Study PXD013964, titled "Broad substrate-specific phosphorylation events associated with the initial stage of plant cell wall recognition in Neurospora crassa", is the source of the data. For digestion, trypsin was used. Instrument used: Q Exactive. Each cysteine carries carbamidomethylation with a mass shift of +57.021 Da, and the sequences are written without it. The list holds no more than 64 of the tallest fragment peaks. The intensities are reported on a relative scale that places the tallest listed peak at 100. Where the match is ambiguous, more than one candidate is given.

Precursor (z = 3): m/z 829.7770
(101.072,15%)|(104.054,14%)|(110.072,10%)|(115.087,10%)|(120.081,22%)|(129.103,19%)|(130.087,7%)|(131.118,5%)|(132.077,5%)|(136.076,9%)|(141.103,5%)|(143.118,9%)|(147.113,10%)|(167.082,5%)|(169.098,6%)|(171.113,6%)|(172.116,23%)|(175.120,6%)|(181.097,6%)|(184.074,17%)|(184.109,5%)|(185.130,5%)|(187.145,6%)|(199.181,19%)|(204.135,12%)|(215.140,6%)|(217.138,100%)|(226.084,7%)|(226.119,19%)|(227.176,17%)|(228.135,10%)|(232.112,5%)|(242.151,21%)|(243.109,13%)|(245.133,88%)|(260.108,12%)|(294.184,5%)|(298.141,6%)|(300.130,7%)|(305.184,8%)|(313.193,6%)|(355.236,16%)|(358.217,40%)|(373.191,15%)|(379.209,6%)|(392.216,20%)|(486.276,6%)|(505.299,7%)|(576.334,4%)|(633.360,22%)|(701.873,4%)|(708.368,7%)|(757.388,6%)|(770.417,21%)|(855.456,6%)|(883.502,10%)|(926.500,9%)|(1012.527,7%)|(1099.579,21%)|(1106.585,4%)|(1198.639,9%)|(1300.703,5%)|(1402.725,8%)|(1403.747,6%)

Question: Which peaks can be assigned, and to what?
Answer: 147.113 (y_1) | 204.135 (y_2) | 305.184 (y_3) | 392.216 (y_4) | 505.299 (y_5) | 576.334 (y_6) | 633.360 (y_7) | 770.417 (y_8) | 883.502 (y_9) | 1099.579 (y_11) | 1198.639 (y_12) | 1402.725 (y_14) | 701.873 (y_14^2) | 245.133 (b_2) | 358.217 (b_3) | 129.103 (y_1-18) | 130.087 (y_1-17) | 757.388 (y_15-17^2) | 217.138 (a_2) | 185.130 (internal AI) | 199.181 (internal IL-28) | 227.176 (internal IL) | 228.135 (internal IN) | 232.112 (internal QM-28) | 242.151 (internal LQ) | 243.109 (internal NQ) | 260.108 (internal QM) | 300.130 (internal NQG) | 355.236 (internal LLQ) | 373.191 (internal LQM) | 379.209 (internal IHGA) | 486.276 (internal LLQM) | 101.072 (imm. Q) | 104.054 (imm. M) | 110.072 (imm. H) | 120.081 (imm. F)

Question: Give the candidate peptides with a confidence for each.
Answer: MILLQMINQGFVSEIHGAISTGK [99%]